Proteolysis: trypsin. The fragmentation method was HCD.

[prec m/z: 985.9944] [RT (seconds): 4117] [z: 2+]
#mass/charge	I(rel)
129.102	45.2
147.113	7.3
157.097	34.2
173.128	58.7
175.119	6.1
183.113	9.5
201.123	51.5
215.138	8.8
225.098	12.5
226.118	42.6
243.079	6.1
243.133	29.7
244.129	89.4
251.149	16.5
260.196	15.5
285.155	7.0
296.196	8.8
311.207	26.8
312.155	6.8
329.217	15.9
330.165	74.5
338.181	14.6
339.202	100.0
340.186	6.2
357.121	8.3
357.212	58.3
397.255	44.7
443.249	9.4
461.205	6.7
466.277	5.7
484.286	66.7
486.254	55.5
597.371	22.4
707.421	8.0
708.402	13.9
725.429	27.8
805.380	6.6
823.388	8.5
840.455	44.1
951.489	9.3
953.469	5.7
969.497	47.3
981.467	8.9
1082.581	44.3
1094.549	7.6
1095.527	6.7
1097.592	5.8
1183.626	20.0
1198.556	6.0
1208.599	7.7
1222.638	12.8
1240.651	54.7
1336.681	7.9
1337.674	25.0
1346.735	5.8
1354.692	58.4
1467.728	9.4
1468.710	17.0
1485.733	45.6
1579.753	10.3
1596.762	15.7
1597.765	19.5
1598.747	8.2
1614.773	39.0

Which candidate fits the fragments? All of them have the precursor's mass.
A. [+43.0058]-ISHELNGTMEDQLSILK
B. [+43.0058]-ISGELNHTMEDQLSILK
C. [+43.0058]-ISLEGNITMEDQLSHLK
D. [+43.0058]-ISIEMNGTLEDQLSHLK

The answer is [+43.0058]-ISIEMNGTLEDQLSHLK, option D. The b and y ions that match come to 4 for A, 4 for B, 14 for C and 18 for D.

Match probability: 99%
Peak identities: 129.102 (a1) | 147.113 (y1) | 157.097 (b1) | 173.128 (int SI-CO) | 183.113 (int SI-H2O) | 201.123 (int SI) | 215.138 (int TL) | 225.098 (int SH) | 226.118 (b2-H2O) | 243.133 (int IE) | 244.129 (b2) | 251.149 (int HL) | 260.196 (y2) | 312.155 (int SIE-H2O) | 329.217 (a3) | 330.165 (int SIE) | 338.181 (int LSH) | 339.202 (b3-H2O) | 357.212 (b3) | 397.255 (y3) | 461.205 (int SIEM) | 466.277 (y4-H2O) | 484.286 (y4) | 486.254 (b4) | 597.371 (y5) | 707.421 (y6-H2O) | 708.402 (y6-NH3) | 725.429 (y6) | 840.455 (y7) | 951.489 (y8-H2O) | 969.497 (y8) | 1082.581 (y9) | 1183.626 (y10) | 1222.638 (y11-H2O) | 1240.651 (y11) | 1336.681 (y12-H2O) | 1337.674 (y12-NH3) | 1354.692 (y12) | 1467.728 (y13-H2O) | 1468.710 (y13-NH3) | 1485.733 (y13) | 1596.762 (y14-H2O) | 1597.765 (y14-H2O isotope) | 1614.773 (y14)